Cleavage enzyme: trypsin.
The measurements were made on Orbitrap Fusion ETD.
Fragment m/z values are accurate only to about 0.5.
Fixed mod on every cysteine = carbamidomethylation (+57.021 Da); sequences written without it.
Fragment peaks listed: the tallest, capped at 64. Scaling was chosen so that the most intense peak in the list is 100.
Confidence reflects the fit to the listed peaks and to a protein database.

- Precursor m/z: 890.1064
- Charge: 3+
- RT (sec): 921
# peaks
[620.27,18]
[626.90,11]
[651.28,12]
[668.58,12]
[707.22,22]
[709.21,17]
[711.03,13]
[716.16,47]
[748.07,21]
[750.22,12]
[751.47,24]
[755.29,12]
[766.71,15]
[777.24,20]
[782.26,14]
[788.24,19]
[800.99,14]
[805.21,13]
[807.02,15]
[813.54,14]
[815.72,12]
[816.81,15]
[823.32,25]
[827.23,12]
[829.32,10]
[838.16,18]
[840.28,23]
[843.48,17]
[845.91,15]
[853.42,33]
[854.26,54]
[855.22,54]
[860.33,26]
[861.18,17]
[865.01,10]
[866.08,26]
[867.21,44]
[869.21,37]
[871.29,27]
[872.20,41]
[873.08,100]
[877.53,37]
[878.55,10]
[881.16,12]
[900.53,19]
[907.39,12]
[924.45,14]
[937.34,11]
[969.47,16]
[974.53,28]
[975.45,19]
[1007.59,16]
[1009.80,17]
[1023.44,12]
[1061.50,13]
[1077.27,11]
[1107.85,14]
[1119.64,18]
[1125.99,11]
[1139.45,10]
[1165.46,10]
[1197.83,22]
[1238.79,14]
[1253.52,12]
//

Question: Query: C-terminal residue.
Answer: Lysine, i.e. K.

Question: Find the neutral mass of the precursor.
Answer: 2667.297 Da, found by subtracting 1.00728 from the m/z and multiplying the difference by 3.

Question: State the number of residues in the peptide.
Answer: Peptide length = 25 residues.

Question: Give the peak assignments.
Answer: y7 877.53 | y8 974.53 | y9 1061.50 | y13++ 716.16 | y15++ 788.24 | y16++ 823.32 | y17++ 881.16 | y19++ 1009.80 | b6 651.28 | b9 1023.44 | b13++ 668.58 | b21++ 1077.27 | b23++ 1197.83 | y7 iso1 878.55 | y8 iso1 975.45

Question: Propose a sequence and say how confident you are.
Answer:
- ANQHTVKEDAGSPSQGSPETMQLKK 0.99

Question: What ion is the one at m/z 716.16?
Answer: The ion observed at m/z 716.16 is y13++. It represents the last 13 residues (PSQGSPETMQLKK), charge 2+.

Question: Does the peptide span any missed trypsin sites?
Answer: No cut occurred after K7 and K24, so the count is 2.

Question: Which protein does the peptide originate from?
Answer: Y+L amino acid transporter 2 (Slc7a6, Q8BGK6), residues 19 to 43.

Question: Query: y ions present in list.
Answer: y7, y8, y9, y13, y15, y16, y17 and y19.